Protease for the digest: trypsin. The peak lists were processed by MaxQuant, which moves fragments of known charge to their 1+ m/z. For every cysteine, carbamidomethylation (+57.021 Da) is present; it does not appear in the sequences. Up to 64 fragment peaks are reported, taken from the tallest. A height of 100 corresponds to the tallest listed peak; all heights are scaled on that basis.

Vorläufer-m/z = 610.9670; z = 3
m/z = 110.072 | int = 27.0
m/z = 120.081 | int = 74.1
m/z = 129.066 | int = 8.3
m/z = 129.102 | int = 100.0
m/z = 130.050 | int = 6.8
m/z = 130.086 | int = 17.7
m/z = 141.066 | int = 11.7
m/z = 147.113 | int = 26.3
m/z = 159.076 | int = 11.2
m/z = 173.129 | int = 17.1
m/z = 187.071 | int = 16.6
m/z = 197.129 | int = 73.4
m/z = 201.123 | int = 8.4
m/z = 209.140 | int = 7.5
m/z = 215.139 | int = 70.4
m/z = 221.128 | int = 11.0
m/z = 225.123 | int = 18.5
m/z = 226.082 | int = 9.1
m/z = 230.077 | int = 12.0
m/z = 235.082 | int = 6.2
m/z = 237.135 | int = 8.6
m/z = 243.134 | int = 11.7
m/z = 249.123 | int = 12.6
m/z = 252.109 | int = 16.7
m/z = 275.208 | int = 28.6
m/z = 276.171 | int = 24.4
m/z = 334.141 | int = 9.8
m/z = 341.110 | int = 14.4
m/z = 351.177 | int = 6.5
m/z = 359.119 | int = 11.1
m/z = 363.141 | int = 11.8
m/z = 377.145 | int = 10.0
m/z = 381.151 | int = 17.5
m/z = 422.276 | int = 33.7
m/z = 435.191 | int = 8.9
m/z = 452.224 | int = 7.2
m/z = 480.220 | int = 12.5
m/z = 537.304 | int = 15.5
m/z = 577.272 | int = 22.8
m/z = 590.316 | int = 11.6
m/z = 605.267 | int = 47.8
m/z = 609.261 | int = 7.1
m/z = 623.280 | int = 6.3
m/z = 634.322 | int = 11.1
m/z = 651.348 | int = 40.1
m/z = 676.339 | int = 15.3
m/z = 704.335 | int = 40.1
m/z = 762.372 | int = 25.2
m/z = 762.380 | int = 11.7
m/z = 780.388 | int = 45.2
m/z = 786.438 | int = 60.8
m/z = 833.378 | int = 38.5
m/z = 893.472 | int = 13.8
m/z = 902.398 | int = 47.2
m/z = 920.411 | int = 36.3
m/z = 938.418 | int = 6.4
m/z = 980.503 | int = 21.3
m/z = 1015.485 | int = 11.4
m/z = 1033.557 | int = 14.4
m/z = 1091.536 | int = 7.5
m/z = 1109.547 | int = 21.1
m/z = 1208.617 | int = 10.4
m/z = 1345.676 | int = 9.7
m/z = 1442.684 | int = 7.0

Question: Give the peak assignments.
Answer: 110.072 is immonium H, 120.081 is immonium F, 129.102 is y1-H2O+, 130.086 is y1-NH3+, 147.113 is y1+, 173.129 is SL-CO internal, 201.123 is SL internal, 209.140 is HV-CO internal, 215.139 is a2+, 225.123 is b2-H2O+, 230.077 is ND internal, 237.135 is HV internal, 243.134 is b2+, 252.109 is NH internal, 275.208 is y2+, 276.171 is FK internal, 341.110 is END-H2O internal, 351.177 is NHV internal, 359.119 is END internal, 363.141 is ENH-H2O internal, 377.145 is NDF internal, 381.151 is ENH internal, 422.276 is y3+, 480.220 is ENHV internal, 537.304 is y4+, 605.267 is b5-H2O+, 623.280 is b5+, 634.322 is y5-NH3+, 651.348 is y5+, 704.335 is b6-H2O+, 762.380 is y6-H2O+, 780.388 is y6+, 833.378 is b7-H2O+, 893.472 is y7+, 920.411 is b8-H2O+, 938.418 is b8+, 980.503 is y8+, 1091.536 is y9-H2O+, 1109.547 is y9+, 1208.617 is y10+, 1345.676 is y11+, 1442.684 is y12-NH3+

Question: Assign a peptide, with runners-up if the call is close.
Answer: ELENHVESLENDFKK
P(correct): 99%

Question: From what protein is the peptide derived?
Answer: Protein disulfide-isomerase A6 homolog (LOC118268073, A0A9R0EJ32, Spodoptera frugiperda), residues 54 to 68.

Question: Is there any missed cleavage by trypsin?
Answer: 1 skipped, after K14.